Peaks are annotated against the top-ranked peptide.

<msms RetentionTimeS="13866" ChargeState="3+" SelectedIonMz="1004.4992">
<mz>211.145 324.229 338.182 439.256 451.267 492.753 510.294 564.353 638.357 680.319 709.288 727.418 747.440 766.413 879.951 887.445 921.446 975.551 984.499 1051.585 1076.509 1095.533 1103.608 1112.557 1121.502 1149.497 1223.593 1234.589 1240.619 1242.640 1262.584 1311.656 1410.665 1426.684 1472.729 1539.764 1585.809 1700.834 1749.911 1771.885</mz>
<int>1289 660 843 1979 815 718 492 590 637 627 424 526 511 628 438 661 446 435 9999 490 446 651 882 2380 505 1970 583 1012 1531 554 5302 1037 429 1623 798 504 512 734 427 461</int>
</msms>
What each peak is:
internal-LP: 211.145
internal-LPL: 324.229
y_2: 338.182
internal-PLLD: 439.256
y_3: 451.267
y_7++: 492.753
internal-PLLDA: 510.294
y_4: 564.353
internal-PLLDAQ: 638.357
b_11++: 680.319
y_5: 727.418
y_6: 887.445
y_7: 984.499
y_8-NH3: 1095.533
y_8: 1112.557
a_9: 1121.502
b_9: 1149.497
y_9-NH3: 1223.593
a_10: 1234.589
y_9: 1240.619
b_10: 1262.584
y_10: 1311.656
b_23-NH3++: 1410.665
y_11: 1426.684
b_12: 1472.729
y_12: 1539.764
b_13: 1585.809
b_14: 1700.834
y_14: 1749.911
b_15: 1771.885
Interpretation: WDQDYDRAVLPLLDAQQPC(cam)YLLYR
Probability correct: 0.99
Not ruled out: nothing close
Chemical formula: C137H203N35O40S | Theoretical neutral mass: 3010.4647 Da | Bonds covered: 14 of 23 | Source protein: Twinfilin-2 (TWF2, Q6IBS0) | Position in protein: 49-72 | Neutral mass: 3010.476 Da | Order not fixed by the main ion series: W1-V9, Y23-R24

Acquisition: The sample comes from Homo sapiens. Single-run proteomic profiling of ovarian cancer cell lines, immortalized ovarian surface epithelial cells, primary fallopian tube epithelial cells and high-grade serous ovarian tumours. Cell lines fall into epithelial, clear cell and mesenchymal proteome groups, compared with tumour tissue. The sample: material: high-grade serous ovarian tumour tissue; clinical group: high-grade serous ovarian cancer. For digestion, trypsin was used. MS2 fragmentation method: HCD.